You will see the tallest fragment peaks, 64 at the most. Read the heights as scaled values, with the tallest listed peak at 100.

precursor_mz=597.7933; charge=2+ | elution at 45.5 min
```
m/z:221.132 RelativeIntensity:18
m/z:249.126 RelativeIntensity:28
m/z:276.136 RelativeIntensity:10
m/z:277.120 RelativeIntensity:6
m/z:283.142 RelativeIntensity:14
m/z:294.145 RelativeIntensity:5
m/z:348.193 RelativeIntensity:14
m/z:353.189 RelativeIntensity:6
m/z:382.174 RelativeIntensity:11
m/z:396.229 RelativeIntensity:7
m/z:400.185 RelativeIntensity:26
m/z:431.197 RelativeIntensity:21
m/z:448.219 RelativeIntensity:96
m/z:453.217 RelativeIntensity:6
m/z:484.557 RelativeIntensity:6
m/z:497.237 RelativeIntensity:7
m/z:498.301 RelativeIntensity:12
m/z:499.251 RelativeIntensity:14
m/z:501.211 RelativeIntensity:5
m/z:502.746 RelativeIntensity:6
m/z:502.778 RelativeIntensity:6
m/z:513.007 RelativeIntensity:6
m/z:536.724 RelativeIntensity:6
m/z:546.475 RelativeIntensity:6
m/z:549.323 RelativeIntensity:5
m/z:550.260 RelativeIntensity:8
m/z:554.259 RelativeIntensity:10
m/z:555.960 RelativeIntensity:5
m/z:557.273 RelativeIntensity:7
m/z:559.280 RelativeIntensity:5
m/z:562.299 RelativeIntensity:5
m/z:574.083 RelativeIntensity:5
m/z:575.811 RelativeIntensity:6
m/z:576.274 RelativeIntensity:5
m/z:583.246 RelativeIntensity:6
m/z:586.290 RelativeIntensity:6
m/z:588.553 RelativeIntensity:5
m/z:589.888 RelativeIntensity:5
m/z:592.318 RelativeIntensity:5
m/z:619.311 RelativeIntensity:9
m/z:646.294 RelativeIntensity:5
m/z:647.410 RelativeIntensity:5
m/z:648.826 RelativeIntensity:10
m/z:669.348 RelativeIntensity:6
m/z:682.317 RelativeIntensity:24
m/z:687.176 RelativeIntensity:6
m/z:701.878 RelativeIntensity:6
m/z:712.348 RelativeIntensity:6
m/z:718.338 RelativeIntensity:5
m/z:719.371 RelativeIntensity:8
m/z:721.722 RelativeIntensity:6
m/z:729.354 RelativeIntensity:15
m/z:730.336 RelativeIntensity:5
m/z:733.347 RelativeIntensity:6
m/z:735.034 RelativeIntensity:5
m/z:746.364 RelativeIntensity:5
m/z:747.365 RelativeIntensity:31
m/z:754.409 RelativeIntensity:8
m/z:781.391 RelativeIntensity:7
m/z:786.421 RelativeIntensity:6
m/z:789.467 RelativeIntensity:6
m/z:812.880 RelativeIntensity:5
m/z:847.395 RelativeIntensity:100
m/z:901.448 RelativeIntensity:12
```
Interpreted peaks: y2 294.145, y4 448.219, y5 576.274, y8 847.395, b2 249.126, b3 348.193, b6 619.311, b7 747.365, b9 901.448, y2-H2O 276.136, y2-NH3 277.120, y4-NH3 431.197, y6-NH3 646.294, b7-H2O 729.354, b7-NH3 730.336, a2 221.132, a7 719.371, internal QPG 283.142, internal PSSQ 400.185, internal PSSQP 497.237, internal PSSQPG 554.259
Candidates: {"TFVPSSQPGQF": 0.99}
PTMs: none; Calculated monoisotopic mass: 1193.5717 Da; Share of listed intensity explained: 61%; Bonds covered: 5 of 10; From protein: Lipocalin 2 (LCN2, E1B6Z6); Position in protein: 119-129; Protein's organism: Bos taurus; Cleavage: one end was not made by the enzyme

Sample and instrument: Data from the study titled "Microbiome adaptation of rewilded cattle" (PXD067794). The sample derives from Bos taurus. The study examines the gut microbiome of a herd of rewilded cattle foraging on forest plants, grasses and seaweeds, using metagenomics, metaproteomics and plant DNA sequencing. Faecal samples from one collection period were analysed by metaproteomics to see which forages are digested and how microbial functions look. Recorded for this sample: material: feces; setting: rewilded free-ranging herd, forest and coastal foraging; extract: microbial cell protein, in-gel tryptic digest. Proteins were cut into peptides with trypsin. Acquisition was done on timsTOF Pro.